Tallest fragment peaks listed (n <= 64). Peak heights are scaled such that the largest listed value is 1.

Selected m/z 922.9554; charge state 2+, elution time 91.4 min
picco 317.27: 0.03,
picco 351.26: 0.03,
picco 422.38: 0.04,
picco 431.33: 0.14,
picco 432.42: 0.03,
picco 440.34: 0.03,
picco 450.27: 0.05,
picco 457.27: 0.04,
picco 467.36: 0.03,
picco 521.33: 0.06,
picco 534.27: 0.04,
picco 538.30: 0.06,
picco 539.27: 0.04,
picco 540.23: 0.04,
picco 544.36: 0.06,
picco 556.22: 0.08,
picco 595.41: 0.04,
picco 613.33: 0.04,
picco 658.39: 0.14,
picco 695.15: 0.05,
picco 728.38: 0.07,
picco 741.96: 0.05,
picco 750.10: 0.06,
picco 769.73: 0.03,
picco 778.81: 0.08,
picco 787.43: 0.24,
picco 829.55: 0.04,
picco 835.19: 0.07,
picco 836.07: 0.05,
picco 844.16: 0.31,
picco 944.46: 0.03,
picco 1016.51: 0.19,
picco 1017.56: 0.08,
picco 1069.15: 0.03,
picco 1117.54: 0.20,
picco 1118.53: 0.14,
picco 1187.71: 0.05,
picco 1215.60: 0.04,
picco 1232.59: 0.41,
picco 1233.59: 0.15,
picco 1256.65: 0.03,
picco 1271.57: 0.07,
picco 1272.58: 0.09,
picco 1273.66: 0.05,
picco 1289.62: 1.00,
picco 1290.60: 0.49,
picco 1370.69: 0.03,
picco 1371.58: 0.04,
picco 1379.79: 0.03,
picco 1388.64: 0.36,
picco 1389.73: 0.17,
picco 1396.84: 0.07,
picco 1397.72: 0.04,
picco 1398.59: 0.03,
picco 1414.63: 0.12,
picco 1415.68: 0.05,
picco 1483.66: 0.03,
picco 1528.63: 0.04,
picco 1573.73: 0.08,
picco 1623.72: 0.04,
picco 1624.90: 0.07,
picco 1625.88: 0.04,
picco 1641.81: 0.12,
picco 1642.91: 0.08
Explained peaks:
mz,ion
317.27,y3
431.33,y4
544.36,y5
658.39,y6
787.43,y7
1016.51,y9
1117.54,y10
1232.59,y11
1289.62,y12
1388.64,y13
1573.73,y15
844.16,y16^2+
457.27,b5
556.22,b6
613.33,b7
728.38,b8
829.55,b9
944.46,b10
1414.63,b14
1528.63,b15
1641.81,b16
1215.60,y11-17
1271.57,y12-18
1272.58,y12-17
1370.69,y13-18
1371.58,y13-17
440.34,b5-17
538.30,b6-18
595.41,b7-18
1623.72,b16-18
432.42,y4 iso1
1017.56,y9 iso1
1118.53,y10 iso1
1233.59,y11 iso1
1290.60,y12 iso1
1389.73,y13 iso1
1415.68,b14 iso1
1642.91,b16 iso1
Candidate: ASIGQVGN[+0.9840]TDNENINLGK
Probability: 98%
Modifications: deamidation on N8 | Elemental formula: C75H125N23O31 | Monoisotopic mass: 1843.8912 Da | Explained intensity: 82% | Cleavages seen: 14 of 17 | Protein's organism: Bdellovibrio bacteriovorus | Measured neutral mass: 1843.896 Da

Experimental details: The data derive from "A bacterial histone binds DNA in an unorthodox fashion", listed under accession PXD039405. Sample conditions: organism: Bdellovibrio bacteriovorus; material: cells; extract: sucrose gradient top fraction (soluble cytosolic proteins); method: LTQ Orbitrap Velos, CID, 120 min stepped gradient. Digested with trypsin. Dissociation method: CID. Fragments were measured at unit resolution, so match them within 0.5 m/z.